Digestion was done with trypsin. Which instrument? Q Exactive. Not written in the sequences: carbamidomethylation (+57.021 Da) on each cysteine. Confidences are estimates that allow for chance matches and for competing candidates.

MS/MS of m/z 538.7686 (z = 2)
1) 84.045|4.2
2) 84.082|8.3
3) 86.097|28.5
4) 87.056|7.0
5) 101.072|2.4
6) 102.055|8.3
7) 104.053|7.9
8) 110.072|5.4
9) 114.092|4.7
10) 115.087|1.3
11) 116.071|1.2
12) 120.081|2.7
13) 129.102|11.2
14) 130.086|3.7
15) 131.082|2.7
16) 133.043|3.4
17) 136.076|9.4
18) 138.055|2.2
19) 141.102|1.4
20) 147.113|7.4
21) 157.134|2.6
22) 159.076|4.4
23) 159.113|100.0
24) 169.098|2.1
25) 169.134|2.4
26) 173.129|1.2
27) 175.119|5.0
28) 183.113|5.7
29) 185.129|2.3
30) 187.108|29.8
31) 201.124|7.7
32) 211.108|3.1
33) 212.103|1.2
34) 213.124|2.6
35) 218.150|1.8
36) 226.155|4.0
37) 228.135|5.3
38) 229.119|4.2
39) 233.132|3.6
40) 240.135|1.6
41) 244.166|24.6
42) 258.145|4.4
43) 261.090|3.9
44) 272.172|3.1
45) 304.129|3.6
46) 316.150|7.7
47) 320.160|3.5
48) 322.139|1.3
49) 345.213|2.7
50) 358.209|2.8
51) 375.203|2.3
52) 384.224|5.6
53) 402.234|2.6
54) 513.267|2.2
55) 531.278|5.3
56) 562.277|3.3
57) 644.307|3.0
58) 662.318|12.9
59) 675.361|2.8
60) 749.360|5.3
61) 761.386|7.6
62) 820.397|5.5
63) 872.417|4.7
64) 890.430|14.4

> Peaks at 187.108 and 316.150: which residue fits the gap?
With a residue mass of 129.043, glutamate (E) matches the gap of 129.042.

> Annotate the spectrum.
immonium E-H2O (84.045), immonium K-NH3 (84.082), immonium E (102.055), immonium M (104.053), y(1)-H2O (129.102), y(1)-NH3 (130.086), internal-GT-CO (131.082), y(1) (147.113), internal-GT (159.076), a(2) (159.113), b(2)-H2O (169.098), b(2) (187.108), internal-VE-CO (201.124), internal-VE-H2O (211.108), y(2)-H2O (226.155), internal-VE (229.119), y(2) (244.166), internal-ME (261.090), b(3) (316.150), y(3) (345.213), y(4)-H2O (384.224), y(4) (402.234), y(5)-H2O (513.267), y(5) (531.278), y(6)-H2O (644.307), y(6) (662.318), y(7) (761.386), y(8)-H2O (872.417), y(8) (890.430)

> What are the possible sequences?
SVEVMEGTPK [almost certain, 99%]

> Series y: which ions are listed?
y1, y2, y3, y4, y5, y6, y7 and y8.

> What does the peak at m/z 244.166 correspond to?
The peak at m/z 244.166 comes from y(2), that is, the last 2 residues (PK), charge 1+.